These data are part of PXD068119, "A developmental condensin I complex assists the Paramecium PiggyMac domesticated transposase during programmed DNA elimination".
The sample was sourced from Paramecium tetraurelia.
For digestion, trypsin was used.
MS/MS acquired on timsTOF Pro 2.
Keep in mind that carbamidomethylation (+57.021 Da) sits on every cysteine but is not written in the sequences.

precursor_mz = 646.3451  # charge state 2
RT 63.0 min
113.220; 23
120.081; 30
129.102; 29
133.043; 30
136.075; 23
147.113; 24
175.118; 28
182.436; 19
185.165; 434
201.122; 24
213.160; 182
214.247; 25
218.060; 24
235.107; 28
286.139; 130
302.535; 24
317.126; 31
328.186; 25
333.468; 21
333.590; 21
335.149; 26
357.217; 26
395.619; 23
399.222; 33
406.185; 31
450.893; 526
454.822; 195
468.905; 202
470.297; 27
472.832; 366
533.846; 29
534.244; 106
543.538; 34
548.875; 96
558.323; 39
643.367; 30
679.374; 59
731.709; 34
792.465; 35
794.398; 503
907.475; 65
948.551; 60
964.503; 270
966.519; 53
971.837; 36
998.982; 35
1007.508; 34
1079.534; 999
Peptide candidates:
  LVDGLFLQACR (very high)
Theoretical neutral mass: 1290.6754 Da
Mass error: +0.2 ppm
Backbone bonds with an ion: 8 of 10
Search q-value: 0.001
Measured neutral mass: 1290.676 Da
Stretches of unproven order: L1-V2, F6-L7
Peak identities: 1079.534: y9; 794.398: y6; 185.165: a2; 964.503: y8; 213.160: b2; 286.139: internal DGL; 534.244: y4; 907.475: y7; 406.185: y3; 120.081: imm F; 133.043: imm C(cam); 175.118: y1; 335.149: y2; 328.186: b3